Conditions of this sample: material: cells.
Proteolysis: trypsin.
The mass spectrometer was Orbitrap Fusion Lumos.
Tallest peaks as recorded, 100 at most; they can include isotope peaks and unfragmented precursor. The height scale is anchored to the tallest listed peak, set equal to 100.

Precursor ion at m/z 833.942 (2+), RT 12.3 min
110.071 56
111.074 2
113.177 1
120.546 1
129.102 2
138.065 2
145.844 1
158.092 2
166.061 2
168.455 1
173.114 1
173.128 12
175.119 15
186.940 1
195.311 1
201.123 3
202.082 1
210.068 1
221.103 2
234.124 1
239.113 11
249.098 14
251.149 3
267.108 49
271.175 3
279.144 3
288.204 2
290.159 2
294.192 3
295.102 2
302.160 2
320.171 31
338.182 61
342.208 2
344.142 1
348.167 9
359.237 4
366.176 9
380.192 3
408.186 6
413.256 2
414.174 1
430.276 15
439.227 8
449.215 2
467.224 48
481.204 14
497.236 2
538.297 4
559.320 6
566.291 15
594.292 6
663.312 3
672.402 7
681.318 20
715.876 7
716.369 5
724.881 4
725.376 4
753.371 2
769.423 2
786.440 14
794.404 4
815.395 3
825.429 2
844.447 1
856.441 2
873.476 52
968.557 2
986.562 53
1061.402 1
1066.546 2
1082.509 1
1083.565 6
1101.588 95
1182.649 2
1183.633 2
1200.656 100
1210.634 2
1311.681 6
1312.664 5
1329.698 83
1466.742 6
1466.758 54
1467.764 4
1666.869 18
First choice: SIHEVDISNLEAALR
Assignment confidence: 99%
Next best: n/a
Formula: C71H119N21O25
Bonds covered: 13 of 14
Order not shown by the fragments: S1-I2
Identified fragments: 110.07: Imm-H; 111.07: Imm-H M+1; 158.09: y1-NH3; 173.13: a2; 175.12: y1; 201.12: b2; 202.08: internal SN; 239.11: internal HE-CO; 249.10: internal HE-H2O; 251.15: internal IH; 267.11: internal HE; 271.18: y2-NH3; 288.20: y2; 320.17: b3-H2O; 338.18: b3; 344.14: internal EVD; 348.17: internal HEV-H2O; 359.24: y3; 366.18: internal HEV; 380.19: internal IHE; 430.28: y4; 439.23: a4; 449.22: b4-H2O; 467.22: b4; 481.20: internal HEVD; 538.30: a5; 559.32: y5; 566.29: b5; 663.31: b6-H2O; 672.40: y6; 681.32: b6; 724.88: y13-H2O 2+; 769.42: y7-NH3; 786.44: y7; 794.40: b7; 825.43: parent-NH3 2+; 873.48: y8; 968.56: y9-H2O; 986.56: y9; 1101.59: y10; 1182.65: y11-H2O; 1183.63: y11-NH3; 1200.66: y11; 1311.68: y12-H2O; 1312.66: y12-NH3; 1329.70: y12; 1466.76: y13; 1467.76: y13 M+1; 1666.87: parent